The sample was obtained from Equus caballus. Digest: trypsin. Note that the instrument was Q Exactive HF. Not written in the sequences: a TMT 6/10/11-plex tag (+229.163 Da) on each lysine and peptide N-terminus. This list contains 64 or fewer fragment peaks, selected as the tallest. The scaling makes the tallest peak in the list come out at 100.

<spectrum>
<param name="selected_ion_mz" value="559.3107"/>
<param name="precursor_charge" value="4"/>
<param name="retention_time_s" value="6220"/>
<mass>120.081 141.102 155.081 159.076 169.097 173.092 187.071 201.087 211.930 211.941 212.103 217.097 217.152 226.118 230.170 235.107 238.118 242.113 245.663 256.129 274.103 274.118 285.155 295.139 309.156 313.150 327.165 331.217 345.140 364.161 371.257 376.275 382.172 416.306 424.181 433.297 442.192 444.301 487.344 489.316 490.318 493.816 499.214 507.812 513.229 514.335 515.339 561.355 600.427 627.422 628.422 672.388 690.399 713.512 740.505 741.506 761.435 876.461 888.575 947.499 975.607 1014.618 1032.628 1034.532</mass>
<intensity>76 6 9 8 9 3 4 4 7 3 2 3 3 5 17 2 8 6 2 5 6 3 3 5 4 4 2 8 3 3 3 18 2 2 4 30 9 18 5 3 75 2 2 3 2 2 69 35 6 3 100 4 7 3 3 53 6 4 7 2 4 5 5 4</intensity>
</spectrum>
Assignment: TLALLFSGPASADAEAGGK
Confidence: firm, 99%
Precursor mass error: -10.0 ppm | Bonds covered: 17 of 18 | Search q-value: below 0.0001 | Observed mass: 2233.214 Da
Fragment annotation:
| m/z | ion |
|---|---|
| 376.275 | y1 |
| 433.297 | y2 |
| 217.152 | y2^2 |
| 490.318 | y3 |
| 245.663 | y3^2 |
| 561.355 | y4 |
| 690.399 | y5 |
| 761.435 | y6 |
| 876.461 | y7 |
| 947.499 | y8 |
| 1034.532 | y9 |
| 331.217 | b1 |
| 444.301 | b2 |
| 515.339 | b3 |
| 628.422 | b4 |
| 741.506 | b5 |
| 888.575 | b6 |
| 975.607 | b7 |
| 1032.628 | b8 |
| 672.388 | y5-18 |
| 1014.618 | b8-18 |
| 416.306 | a2 |
| 487.344 | a3 |
| 600.427 | a4 |
| 713.512 | a5 |
| 141.102 | PA-28 internal |
| 155.081 | GP internal |
| 159.076 | AS internal |
| 169.097 | PA internal |
| 173.092 | AE-28 internal |
| 187.071 | AD internal |
| 201.087 | AE internal |
| 217.097 | FS-18 internal |
| 226.118 | GPA internal |
| 235.107 | FS internal |
| 238.118 | PAS-18 internal |
| 242.113 | SGP internal |
| 256.129 | PAS internal |
| 274.103 | SAD internal |
| 313.150 | SGPA internal |
| 327.165 | PASA internal |
| 345.140 | ASAD internal |
| 442.192 | PASAD internal |
| 513.229 | PASADA internal |
| 120.081 | immonium F |
| 230.170 | tag ion |